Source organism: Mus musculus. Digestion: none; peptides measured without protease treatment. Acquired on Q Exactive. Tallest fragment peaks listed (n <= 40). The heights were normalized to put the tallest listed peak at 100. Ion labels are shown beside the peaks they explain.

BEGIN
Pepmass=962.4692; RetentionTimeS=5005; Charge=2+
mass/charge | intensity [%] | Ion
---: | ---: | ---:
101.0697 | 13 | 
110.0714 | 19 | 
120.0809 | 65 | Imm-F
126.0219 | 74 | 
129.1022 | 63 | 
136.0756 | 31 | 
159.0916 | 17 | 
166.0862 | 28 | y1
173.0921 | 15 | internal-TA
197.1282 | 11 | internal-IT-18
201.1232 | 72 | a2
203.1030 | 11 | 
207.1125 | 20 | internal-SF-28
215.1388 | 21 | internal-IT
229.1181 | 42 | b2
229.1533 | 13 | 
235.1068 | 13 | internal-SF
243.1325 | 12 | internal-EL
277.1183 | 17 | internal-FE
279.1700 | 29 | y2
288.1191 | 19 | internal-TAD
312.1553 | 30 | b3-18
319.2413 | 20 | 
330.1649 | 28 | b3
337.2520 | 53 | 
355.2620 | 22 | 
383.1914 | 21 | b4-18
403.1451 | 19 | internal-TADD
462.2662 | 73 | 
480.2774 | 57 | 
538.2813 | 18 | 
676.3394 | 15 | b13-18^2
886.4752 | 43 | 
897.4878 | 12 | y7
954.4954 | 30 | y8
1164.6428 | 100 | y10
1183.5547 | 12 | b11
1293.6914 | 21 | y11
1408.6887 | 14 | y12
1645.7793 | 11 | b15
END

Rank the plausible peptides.
DITADDEPLGRVSFELF
Certainty: near certain, 99%
Could also be: none found